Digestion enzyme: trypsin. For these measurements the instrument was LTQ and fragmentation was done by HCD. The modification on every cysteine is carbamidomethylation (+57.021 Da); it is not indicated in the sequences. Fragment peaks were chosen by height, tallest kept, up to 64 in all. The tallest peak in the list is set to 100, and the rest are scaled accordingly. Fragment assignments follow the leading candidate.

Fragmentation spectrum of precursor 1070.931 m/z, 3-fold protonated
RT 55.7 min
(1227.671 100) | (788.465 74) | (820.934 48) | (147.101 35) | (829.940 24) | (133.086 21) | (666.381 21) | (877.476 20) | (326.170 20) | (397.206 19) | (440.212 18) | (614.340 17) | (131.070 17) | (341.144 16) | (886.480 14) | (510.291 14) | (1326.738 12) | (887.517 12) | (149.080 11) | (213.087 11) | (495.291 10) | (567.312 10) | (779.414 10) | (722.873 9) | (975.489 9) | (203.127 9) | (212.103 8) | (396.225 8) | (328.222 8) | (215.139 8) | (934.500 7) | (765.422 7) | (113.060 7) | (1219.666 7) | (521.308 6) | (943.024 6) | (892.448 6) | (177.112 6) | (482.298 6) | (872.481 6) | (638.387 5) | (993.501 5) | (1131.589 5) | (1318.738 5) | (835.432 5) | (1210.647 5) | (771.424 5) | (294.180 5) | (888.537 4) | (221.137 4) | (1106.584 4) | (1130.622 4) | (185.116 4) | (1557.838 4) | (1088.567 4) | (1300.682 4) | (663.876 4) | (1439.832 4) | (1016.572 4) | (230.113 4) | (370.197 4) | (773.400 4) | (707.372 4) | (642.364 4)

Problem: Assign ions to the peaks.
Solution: y(2) +FK = 294.18; y(4) +QV = 521.31; y(7) +PGL = 788.47; y(9) +EV = 1016.57; y(10) +N = 1130.62; y(11) +P = 1227.67; y(11)²⁺ = 614.34; y(12) +V = 1326.74; y(12)²⁺ = 663.88; y(13) +L = 1439.83; b(2) +PD = 213.09; b(3) +L = 326.17; b(4) +A = 397.21; b(5) +L = 510.29; b(6) +G = 567.31; b(7) +V = 666.38; b(13) = 1300.68; b(15)²⁺ +SG = 722.87; b(16)²⁺ +I = 779.41; b(17)²⁺ +T = 829.94; b(18)²⁺ +L = 886.48; b(19)²⁺ +L = 943.02; y(11)-NH3 = 1210.65; b(17)-H2O²⁺ = 820.93; b(18)-H2O²⁺ = 877.48; a(5) = 482.30; a(7) = 638.39; internal PN = 212.10; internal IT = 215.14; internal ITL = 328.22; internal PNE = 341.14; internal PGLQ = 396.23; internal VPNE = 440.21; internal PGLQV = 495.29

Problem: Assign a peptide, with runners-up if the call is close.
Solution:
* PDLALGVPAHTDLSGITLLVPNEVPGLQVFK (99%)

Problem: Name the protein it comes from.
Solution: Flavonol synthase/flavanone 3-hydroxylase (FLS1, Q96330), residues 212 to 242; number of other genes with the same peptide: 1.

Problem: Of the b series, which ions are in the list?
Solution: b2, b3, b4, b5, b6, b7, b13, b15, b16, b17, b18 and b19.

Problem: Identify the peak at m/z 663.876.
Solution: m/z 663.876 is identified as y(12)²⁺, representing the last 12 residues (VPNEVPGLQVFK), charge 2+.